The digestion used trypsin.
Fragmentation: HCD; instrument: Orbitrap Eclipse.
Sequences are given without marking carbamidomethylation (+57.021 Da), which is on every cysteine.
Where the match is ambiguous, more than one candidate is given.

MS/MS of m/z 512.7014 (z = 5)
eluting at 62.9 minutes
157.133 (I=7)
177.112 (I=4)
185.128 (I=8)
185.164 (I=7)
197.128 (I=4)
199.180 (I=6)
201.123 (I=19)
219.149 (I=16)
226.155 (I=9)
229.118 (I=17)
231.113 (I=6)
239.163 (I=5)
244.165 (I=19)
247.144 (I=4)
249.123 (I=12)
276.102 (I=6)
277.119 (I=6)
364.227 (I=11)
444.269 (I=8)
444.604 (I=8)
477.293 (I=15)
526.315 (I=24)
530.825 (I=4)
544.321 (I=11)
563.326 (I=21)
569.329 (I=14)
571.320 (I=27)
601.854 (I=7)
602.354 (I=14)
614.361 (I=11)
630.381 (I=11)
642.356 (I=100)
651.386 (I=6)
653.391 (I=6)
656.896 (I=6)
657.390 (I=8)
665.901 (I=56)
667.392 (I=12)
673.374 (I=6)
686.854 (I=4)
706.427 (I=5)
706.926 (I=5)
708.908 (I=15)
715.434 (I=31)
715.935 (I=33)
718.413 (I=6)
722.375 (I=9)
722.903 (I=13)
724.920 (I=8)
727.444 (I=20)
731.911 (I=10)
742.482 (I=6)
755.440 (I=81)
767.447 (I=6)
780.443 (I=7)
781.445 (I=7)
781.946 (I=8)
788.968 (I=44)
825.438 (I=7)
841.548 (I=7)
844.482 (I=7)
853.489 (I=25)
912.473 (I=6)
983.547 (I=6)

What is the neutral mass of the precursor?
Take the m/z, subtract 1.00728, multiply what remains by 5, and you get 2558.471 Da.

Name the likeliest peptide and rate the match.
ALRTEAIVEFVASGSRLRIFVPK
Certainty: almost certain

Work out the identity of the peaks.
157.133 a2; 185.128 b2; 197.128 internal VP; 201.123 internal VE-CO; 219.149 internal FV-CO; 226.155 y2-H2O; 229.118 internal VE; 244.165 y2; 247.144 internal FV; 249.123 internal EF-CO; 277.119 internal EF; 444.269 y12+++; 444.604 y12+++ 13C; 477.293 y13+++; 526.315 y14+++; 569.329 y15+++; 571.320 b5; 602.354 y16+++; 614.361 a6; 630.381 y11++; 642.356 b6; 656.896 y12-H2O++; 657.390 y12-NH3++; 665.901 y12++; 706.427 y13-H2O++; 706.926 y13-NH3++; 715.434 y13++; 715.935 y13++ 13C; 727.444 a7; 755.440 b7; 788.968 y14++; 844.482 y15-H2O++; 853.489 y15++; 983.547 b9

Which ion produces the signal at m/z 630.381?
m/z 630.381 corresponds to y11++, i.e. the last 11 residues (SGSRLRIFVPK), charge 2+.

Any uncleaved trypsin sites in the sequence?
3; cleavage was missed after R3, R16 and R18.

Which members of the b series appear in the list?
b2, b5, b6, b7 and b9.

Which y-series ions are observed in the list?
y2, y11, y12, y13, y14, y15 and y16.